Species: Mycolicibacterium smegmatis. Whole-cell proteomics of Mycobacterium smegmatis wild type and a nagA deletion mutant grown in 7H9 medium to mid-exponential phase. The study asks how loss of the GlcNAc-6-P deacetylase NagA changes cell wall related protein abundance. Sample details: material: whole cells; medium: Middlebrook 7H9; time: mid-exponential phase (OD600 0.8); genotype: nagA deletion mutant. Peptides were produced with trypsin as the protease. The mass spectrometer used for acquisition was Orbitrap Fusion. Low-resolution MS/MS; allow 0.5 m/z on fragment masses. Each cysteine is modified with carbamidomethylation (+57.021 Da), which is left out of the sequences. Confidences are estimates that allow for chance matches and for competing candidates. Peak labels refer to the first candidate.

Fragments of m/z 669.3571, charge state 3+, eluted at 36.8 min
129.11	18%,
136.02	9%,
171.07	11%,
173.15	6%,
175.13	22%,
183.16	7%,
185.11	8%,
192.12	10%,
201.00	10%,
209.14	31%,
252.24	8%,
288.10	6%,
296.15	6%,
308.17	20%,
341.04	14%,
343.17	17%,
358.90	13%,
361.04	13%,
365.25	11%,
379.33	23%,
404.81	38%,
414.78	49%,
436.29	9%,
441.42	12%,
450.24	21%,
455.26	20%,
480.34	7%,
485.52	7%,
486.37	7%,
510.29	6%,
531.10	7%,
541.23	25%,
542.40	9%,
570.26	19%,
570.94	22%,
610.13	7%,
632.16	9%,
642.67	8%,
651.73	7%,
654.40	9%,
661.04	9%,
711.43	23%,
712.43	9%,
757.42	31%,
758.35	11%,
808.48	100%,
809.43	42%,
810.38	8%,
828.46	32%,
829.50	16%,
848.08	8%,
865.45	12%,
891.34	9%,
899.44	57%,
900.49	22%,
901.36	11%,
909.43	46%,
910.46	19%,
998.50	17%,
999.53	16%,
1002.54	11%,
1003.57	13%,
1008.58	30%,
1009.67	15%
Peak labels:
immonium Y 136.02
y1 175.13
y3(2+) or b2-17 192.12
b2 209.14
b3 308.17
y3-18 365.25
b8(2+) or b4 379.33
y8(2+) 404.81
b9(2+) 414.78
b10-18(2+) 441.42
b10(2+) 450.24
y9(2+) 455.26
b5 480.34
y5 541.23
y5 iso1 542.40
y6 654.40
y7 711.43
y7 iso1 712.43
b8 757.42
b8 iso1 758.35
y8 808.48
y8 iso1 809.43
b9 828.46
b9 iso1 829.50
b19(2+) 848.08
b10 or y19(2+) 899.44
y9 909.43
y9 iso1 910.46
b11 998.50
y10 1008.58
y10 iso1 1009.67
Peptide: AHVATGGYAAVVTPGIGTAHR (almost certain, 99%)
PTMs: none
Elemental formula: C88H140N28O26
Precursor error: +0.1 ppm
Backbone bonds with an ion: 14 of 20
Species: Mycolicibacterium smegmatis
Observed mass: 2005.049 Da